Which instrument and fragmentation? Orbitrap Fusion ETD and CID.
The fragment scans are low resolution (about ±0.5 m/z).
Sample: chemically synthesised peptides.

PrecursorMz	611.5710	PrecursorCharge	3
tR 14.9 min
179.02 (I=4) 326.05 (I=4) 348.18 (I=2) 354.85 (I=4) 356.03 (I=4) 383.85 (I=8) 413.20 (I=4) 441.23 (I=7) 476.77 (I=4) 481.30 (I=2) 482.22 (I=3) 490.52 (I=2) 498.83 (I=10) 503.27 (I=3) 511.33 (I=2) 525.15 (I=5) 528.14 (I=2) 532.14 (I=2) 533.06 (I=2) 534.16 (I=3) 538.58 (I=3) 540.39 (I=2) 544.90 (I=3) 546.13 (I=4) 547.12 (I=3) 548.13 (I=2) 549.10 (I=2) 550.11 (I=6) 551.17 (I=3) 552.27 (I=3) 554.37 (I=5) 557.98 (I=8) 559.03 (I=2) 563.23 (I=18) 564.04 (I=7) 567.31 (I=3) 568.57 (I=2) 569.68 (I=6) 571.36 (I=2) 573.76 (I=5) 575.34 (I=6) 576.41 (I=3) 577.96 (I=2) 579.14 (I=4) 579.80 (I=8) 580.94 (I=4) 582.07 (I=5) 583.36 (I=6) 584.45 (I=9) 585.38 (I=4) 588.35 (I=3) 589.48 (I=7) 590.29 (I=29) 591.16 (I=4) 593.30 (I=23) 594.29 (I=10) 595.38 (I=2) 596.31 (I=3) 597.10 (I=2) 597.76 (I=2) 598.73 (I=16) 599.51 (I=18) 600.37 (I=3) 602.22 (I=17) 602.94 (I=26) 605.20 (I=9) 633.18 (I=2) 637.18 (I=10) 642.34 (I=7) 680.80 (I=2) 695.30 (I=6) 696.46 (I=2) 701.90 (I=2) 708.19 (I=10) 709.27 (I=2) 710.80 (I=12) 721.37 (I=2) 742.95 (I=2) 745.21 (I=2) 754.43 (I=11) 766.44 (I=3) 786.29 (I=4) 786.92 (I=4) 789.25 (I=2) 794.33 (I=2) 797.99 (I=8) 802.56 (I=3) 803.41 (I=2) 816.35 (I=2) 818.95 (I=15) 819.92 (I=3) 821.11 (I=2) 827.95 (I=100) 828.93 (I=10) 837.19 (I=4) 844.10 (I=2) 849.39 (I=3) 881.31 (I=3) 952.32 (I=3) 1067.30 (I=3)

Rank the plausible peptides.
#1 HHSGYLADDEASHSM(ox)C(cam), almost certain, 99%

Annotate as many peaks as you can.
179.02 [y1]; 326.05 [y2]; 413.20 [y3]; 550.11 [y4]; 637.18 [y5]; 708.19 [y6]; 837.19 [y7]; 952.32 [y8]; 1067.30 [y9]; 695.30 [b6]; 766.44 [b7]; 881.31 [b8]; 498.83 [b9++]; 563.23 [b10++]; 598.73 [b11++]; 710.80 [b13++]; 754.43 [b14++]; 827.95 [b15++]; 818.95 [b15-H2O++]; 696.46 [b6 M+1]; 709.27 [y6 M+1]

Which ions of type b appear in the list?
b6, b7, b8, b9, b10, b11, b13, b14 and b15.